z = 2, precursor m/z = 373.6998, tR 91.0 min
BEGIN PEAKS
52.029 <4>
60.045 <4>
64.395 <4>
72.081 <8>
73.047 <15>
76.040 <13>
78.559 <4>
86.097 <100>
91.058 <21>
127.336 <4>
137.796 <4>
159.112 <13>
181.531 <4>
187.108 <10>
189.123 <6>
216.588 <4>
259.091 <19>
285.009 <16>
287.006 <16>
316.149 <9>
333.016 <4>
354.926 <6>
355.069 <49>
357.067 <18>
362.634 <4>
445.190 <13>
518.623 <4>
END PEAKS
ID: SVEELLG
Confidence: 0.99
Mods: none; Chemical formula: C32H55N7O13; Precursor mass error: -1.0 ppm; Matched intensity: 52%; Backbone bonds with an ion: 5 of 6; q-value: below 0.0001; Stretches of unproven order: S1-V2
Assigned peaks: a1 60.045, Imm-V 72.081, y1 76.040, Imm-L/I 86.097, a2 159.112, b2 187.108, y2 189.123, int. EE 259.091, b3 316.149, b4 445.190

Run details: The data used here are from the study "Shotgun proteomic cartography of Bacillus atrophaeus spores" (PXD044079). This one is from Bacillus atrophaeus ATCC 9372. The peptides come from proteins digested with trypsin. Note that the instrument was Q Exactive HF.